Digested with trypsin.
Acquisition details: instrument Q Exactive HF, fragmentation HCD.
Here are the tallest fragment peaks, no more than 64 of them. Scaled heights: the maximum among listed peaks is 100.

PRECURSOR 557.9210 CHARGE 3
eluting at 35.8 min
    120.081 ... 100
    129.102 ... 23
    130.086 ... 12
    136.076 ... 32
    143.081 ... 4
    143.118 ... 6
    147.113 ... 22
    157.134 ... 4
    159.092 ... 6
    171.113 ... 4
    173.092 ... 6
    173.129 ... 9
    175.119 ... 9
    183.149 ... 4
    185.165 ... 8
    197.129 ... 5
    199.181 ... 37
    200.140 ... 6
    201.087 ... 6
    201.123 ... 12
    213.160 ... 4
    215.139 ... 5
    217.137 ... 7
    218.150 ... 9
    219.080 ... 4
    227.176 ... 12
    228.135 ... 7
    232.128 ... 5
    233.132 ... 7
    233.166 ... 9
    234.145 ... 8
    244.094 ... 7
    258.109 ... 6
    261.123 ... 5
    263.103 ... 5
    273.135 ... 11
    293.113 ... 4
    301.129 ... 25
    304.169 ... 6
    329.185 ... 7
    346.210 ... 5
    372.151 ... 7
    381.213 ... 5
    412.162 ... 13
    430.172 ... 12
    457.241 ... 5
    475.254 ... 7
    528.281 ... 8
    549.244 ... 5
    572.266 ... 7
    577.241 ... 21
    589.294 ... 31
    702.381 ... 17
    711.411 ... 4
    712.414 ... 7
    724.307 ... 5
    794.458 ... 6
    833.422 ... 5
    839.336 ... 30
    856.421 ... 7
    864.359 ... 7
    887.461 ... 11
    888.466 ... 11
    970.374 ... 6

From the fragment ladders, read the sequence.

The neutral mass calculated from the precursor m/z 557.9210 and charge 3+ is 1670.741 Da.

The y ions, taken from the C-terminus, build up from water plus a proton (19.018):
y1 147.113: +128.095 = K
y2 218.150: +71.037 = A
y3 346.210: +128.060 = Q
y4 475.254: +129.044 = E
y5 589.294: +114.040 = N
y6 702.381: +113.087 = L/I
y7 833.422: +131.041 = M
From the end of the y ladder to the whole peptide (MH+): 838.33 = a gap of unknown composition

With a proton (1.007) as the starting point, the b ladder from the N-terminus reads:
b2 301.129: +300.122 = a mass that would fit H + Y, or N + W
b3 430.172: +129.043 = E
b4 577.241: +147.069 = F
b5 724.307: +147.066 = F
b6 839.336: +115.029 = D
b7 970.374: +131.038 = M

What the steps support is <300.122>EFFDMLNEQAK; they leave the rest open. Leu and Ile weigh the same, so both are written L.

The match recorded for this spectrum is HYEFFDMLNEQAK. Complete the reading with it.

300.122 = HY (calculated 300.122)
Peptide mass: 1670.740 Da (calculated).

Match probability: 99%
Peaks accounted for: 120.081 (immonium F), 129.102 (y1-H2O), 130.086 (y1-NH3), 136.076 (immonium Y), 147.113 (y1), 200.140 (y2-H2O), 201.123 (y2-NH3), 218.150 (y2), 228.135 (internal LN), 244.094 (internal NE), 258.109 (internal EQ), 263.103 (internal FD), 273.135 (a2), 293.113 (internal YE), 301.129 (b2), 329.185 (y3-NH3), 346.210 (y3), 372.151 (internal NEQ), 412.162 (b3-H2O), 430.172 (b3), 457.241 (y4-H2O), 475.254 (y4), 549.244 (a4), 572.266 (y5-NH3), 577.241 (b4), 589.294 (y5), 702.381 (y6), 724.307 (b5), 833.422 (y7), 839.336 (b6), 970.374 (b7)